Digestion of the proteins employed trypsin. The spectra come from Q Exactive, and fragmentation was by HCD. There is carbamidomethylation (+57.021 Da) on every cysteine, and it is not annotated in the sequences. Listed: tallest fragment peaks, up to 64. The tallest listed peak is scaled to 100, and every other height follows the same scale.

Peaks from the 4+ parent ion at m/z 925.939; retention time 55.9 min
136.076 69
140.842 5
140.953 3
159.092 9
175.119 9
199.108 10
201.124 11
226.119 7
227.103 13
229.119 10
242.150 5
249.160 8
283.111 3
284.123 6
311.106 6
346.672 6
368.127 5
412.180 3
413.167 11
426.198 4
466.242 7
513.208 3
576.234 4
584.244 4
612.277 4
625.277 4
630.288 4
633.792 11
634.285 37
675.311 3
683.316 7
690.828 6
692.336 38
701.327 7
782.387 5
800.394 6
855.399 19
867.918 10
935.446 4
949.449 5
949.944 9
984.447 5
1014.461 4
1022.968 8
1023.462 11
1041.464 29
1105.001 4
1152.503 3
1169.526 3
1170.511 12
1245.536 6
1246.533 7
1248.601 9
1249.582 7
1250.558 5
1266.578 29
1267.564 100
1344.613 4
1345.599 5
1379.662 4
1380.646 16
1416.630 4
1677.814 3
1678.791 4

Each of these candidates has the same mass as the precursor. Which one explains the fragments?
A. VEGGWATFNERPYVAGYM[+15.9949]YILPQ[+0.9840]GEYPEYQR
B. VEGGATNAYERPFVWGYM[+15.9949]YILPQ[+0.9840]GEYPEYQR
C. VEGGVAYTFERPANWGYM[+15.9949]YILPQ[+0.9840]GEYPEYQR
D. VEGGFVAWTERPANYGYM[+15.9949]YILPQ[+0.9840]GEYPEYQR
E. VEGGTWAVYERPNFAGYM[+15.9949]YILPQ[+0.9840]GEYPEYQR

Best fit: E

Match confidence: probable, 85%
Could also be: VEGGTWAVYERPNFAGYM[+15.9949]YILPQGEYPEYQR at M+1 | outside chance, 10%
Ions assigned under the best match: 1267.564 y10, 136.076 imm(Y), 692.336 y5, 634.285 y10(2+), 1041.464 y8, 855.399 y6, 1380.646 y11, 227.103 int. PQ[+0.9840], 1170.511 y9, 201.124 a2, 1023.462 y8-H2O, 413.167 int. PQ[+0.9840]GE, 229.119 b2, 199.108 int. PQ[+0.9840]-CO, 867.918 b16(2+), 949.944 b17(2+) 13C, 159.092 imm(W), 175.119 y1, 1248.601 b11, 1022.968 b18(2+), 466.242 y3, 683.316 b7-H2O, 701.327 b7, 311.106 int. YM[+15.9949], 800.394 b8, 346.672 y5(2+), 690.828 y11(2+), 284.123 int. PQ[+0.9840]G, 949.449 b17(2+), 984.447 y7, 368.127 int. GYM[+15.9949], 782.387 b8-H2O, 576.234 int. PQ[+0.9840]GEY, 1014.461 b18-NH3(2+), 426.198 b5-H2O, 612.277 b6-H2O, 630.288 b6, 625.277 y10-H2O(2+), 1152.503 y9-H2O, 283.111 int. YM[+15.9949]-CO, 1169.526 y19-H2O(2+), 1677.814 b15, 675.311 y5-NH3